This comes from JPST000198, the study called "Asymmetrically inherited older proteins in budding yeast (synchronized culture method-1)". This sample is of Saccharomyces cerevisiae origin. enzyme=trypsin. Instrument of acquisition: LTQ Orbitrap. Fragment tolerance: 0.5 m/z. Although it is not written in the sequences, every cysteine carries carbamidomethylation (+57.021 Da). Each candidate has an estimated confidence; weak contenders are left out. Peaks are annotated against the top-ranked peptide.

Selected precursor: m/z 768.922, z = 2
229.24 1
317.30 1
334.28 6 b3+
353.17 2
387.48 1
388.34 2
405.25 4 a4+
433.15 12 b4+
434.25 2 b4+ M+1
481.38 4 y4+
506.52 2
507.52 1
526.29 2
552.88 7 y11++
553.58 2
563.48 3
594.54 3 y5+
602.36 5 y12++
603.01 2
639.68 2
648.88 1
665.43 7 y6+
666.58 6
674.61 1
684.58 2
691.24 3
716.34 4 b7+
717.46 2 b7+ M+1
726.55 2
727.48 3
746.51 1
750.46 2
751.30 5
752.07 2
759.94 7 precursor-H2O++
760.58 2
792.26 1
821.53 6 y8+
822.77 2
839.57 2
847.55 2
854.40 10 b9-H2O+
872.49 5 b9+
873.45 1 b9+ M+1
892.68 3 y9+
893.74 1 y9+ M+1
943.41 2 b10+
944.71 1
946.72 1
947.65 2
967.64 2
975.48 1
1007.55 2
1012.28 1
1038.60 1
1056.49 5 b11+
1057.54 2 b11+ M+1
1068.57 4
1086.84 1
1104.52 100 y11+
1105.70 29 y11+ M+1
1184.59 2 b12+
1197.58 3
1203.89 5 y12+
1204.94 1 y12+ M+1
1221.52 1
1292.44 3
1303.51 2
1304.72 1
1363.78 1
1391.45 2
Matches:
- GFEVPDAGVAIQLSK[+6.0201] [0.99]
PTMs: a heavy SILAC label on K15; Formula: C63[13C]6H111N17O22; Theoretical neutral mass: 1535.8291 Da; Share of listed intensity explained: 73%; Bonds covered: 8 of 14; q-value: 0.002; From protein: Myosin-2 (MYO2, P19524); Species: Saccharomyces cerevisiae; Measured neutral mass: 1535.829 Da